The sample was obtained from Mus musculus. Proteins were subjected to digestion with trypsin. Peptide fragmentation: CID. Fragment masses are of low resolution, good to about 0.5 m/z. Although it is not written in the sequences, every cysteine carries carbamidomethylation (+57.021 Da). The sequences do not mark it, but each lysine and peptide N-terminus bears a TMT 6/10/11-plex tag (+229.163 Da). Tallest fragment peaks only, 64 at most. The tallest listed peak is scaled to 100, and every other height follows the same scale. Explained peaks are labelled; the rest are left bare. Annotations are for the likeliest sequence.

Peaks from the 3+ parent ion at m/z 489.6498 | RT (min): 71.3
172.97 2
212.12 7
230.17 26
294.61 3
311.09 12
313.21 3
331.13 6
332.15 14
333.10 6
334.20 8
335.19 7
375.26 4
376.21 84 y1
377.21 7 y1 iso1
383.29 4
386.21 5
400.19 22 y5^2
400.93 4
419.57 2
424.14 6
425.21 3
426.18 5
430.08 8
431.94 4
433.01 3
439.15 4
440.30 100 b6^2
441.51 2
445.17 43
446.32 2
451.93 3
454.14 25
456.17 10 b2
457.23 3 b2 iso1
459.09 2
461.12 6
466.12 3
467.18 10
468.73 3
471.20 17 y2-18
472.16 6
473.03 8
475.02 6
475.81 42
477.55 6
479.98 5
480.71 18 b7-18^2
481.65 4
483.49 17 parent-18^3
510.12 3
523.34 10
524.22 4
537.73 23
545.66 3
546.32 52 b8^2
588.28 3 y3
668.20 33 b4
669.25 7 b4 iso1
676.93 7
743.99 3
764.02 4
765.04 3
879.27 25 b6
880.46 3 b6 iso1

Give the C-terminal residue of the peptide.
It is lysine (K).

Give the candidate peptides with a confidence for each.
IIPDPNVIK, probability 0.95

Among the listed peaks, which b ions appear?
b2, b4, b6 and b8.

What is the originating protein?
ATP-dependent RNA helicase DDX25 (Ddx25, Q9QY15), residues 294 to 302.

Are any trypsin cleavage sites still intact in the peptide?
It has none.